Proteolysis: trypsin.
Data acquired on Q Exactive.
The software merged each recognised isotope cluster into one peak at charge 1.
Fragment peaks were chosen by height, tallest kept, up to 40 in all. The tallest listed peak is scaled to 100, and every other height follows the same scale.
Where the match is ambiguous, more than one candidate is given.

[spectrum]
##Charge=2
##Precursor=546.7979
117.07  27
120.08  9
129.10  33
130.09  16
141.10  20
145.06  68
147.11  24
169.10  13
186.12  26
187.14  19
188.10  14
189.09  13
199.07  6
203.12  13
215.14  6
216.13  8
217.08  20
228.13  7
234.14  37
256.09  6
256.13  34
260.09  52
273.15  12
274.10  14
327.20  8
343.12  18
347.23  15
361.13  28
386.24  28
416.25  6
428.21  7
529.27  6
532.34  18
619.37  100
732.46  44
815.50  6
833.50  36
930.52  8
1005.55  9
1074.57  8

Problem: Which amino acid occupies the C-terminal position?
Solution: K, that is, lysine.

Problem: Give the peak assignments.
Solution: 147.11 (y1 +K), 234.14 (y2 +S), 347.23 (y3 +I), 532.34 (y4 +K[Carbamidomethyl]), 619.37 (y5 +S), 732.46 (y6 +L), 833.50 (y7 +T), 1005.55 (y9 +GD), 145.06 (b2 +SG), 260.09 (b3 +D), 361.13 (b4 +T), 129.10 (y1-H2O), 130.09 (y1-NH3), 216.13 (y2-H2O), 815.50 (y7-H2O), 930.52 (y8-H2O), 343.12 (b4-H2O), 117.07 (a2), 187.14 (int TL-CO), 189.09 (int DT-CO), 199.07 (int DT-H2O), 215.14 (int TL), 217.08 (int DT), 256.09 (int GDT-H2O), 273.15 (int SK[Carbamidomethyl]), 274.10 (int GDT), 386.24 (int LSK[Carbamidomethyl])

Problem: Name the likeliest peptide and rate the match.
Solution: SGDTLSK[Carbamidomethyl]ISK (probable)

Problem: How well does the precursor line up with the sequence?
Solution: The calculated m/z comes out at 546.7984, for an error of -0.9 ppm.

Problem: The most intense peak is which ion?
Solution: m/z 619.37 represents y5, namely the last 5 residues (SKISK), charge 1+.

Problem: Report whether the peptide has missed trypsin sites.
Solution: Count: 0.